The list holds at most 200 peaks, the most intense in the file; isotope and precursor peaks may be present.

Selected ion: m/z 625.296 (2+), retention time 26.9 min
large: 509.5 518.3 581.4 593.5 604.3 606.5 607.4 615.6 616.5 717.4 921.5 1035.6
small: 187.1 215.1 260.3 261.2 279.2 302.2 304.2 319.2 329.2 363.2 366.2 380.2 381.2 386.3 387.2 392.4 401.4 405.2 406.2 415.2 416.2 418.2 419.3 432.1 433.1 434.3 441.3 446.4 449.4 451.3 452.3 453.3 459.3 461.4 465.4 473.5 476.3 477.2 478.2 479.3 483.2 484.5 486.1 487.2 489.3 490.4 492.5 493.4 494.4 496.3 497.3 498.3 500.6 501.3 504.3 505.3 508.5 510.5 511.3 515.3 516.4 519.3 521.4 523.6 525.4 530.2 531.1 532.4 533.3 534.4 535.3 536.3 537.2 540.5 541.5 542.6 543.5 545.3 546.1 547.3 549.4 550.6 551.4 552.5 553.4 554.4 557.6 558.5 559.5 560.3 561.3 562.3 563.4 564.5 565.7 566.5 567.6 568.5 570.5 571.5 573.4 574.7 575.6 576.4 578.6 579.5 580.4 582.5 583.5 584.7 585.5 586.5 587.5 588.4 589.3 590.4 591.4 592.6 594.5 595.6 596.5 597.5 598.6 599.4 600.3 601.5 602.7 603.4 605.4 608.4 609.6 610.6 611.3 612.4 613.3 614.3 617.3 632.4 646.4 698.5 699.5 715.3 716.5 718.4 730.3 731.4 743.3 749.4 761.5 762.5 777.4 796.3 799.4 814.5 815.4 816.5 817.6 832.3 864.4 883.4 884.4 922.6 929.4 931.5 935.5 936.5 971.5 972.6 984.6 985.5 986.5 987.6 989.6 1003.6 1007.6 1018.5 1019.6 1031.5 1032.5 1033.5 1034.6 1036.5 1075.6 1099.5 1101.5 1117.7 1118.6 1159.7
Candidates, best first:
- TINGM(+15.99)IDANER | 0.99
Molecular formula: C49H84N16O20S; Theoretical neutral mass: 1248.5769 Da; Intensity explained: 34%; Protein: Peptidase M20 domain-containing protein 2 (CD630_05280, Q188X2); Protein positions: 280-290; Organism: Clostridioides difficile; Observed mass: 1248.577 Da; Residues whose order the peaks leave open: T1-I2
Fragment matches: 304.2 is y2 +ER, 418.2 is y3 +N, 489.3 is y4 +A, 604.3 is y5 +D, 717.4 is y6 +I, 864.4 is y7 +M(+15.99), 921.5 is y8 +G, 1035.6 is y9 +N, 518.3 is y9^2+, 329.2 is b3 +TIN, 386.3 is b4 +G, 533.3 is b5 +M(+15.99), 646.4 is b6 +I, 761.5 is b7 +D, 1075.6 is b10 +ANE, 1018.5 is y9-NH3, 509.5 is y9-H2O^2+, 515.3 is b5-H2O, 815.4 is b8-NH3, 187.1 is a2, 616.5 is precursor-H2O^2+, 419.3 is y3 iso1, 490.4 is y4 iso1, 534.4 is b5 iso1, 605.4 is y5 iso1, 718.4 is y6 iso1, 762.5 is b7 iso1, 816.5 is b8-NH3 iso1, 922.6 is y8 iso1, 1019.6 is y9-NH3 iso1, 1036.5 is y9 iso1

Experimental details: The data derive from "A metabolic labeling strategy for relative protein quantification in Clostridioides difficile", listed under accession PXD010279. The sample was taken from Clostridioides difficile 630. Experimental condition: strain: 630Δerm; material: cells; extract: cytosolic protein fraction; medium: brain heart infusion (BHI) complex medium; time: late exponential phase; internal standard: 15N-labelled cells grown on 15N-CDCM. Digest: trypsin. Tandem mass spectra were obtained on LTQ Orbitrap Velos by means of CID fragmentation. Fragment m/z values are accurate only to about 0.5.